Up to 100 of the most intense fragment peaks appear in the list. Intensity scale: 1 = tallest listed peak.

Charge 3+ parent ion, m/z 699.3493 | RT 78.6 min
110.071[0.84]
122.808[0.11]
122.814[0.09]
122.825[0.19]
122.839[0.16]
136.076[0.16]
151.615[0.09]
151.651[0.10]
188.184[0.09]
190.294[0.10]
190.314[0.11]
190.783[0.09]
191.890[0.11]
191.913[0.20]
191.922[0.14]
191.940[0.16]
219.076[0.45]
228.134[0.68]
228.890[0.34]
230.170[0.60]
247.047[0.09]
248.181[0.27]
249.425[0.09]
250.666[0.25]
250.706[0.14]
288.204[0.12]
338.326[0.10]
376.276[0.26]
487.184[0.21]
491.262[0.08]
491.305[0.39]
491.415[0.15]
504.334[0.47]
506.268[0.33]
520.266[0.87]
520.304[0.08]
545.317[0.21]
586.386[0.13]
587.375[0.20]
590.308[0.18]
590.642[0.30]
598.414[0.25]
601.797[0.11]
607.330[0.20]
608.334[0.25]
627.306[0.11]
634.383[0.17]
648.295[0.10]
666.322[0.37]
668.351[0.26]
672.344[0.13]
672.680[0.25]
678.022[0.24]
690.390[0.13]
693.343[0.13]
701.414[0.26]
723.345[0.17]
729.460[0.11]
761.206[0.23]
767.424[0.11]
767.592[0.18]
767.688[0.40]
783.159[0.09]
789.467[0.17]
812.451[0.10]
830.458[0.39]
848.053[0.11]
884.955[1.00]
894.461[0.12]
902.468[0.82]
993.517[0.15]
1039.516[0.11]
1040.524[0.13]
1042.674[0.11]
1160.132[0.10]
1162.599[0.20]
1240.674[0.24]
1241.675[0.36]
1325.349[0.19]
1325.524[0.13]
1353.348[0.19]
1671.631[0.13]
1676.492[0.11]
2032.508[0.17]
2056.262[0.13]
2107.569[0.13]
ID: [TMT6plex]-SIDLEDHYENM[Oxidation]GAK[TMT6plex]
Est. probability: 0.99
Also possible: none
Chemical formula: C84[13C]8H144N20[15N]2O31S; Theoretical neutral mass: 2095.0298 Da; Explained intensity: 34%; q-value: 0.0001; Precursor neutral mass: 2095.026 Da
What each peak is: imm. H 110.071; imm. Y 136.076; cleaved tag 230.170; y1 376.276; y3 504.334; b7^2 520.266; b3 545.317; y4-CH4SO 587.375; b8^2 601.797; b9^2 666.322; precursor-CH4SO^3 678.022; precursor-H2O^3 693.343; y5-CH4SO 701.414; b10^2 723.345; y6-CH4SO 830.458; y6 894.461; b6 902.468; y7-CH4SO 993.517; b7 1039.516; b7 isotope 1040.524

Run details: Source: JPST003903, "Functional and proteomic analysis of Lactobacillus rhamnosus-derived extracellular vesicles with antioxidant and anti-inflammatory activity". Sampled organism(s): Lacticaseibacillus rhamnosus. The sample: strain: BS-Pro-8 (KCTC 15876BP); material: bacterial vesicles (extracellular vesicles and cell-derived vesicles, pooled); method: TMT 6-plex, nano-LC C18, Orbitrap Exploris 480; tmt channels: extracellular vesicles and cell-derived vesicles. The digest was prepared with trypsin. Tandem mass spectra were obtained by HCD.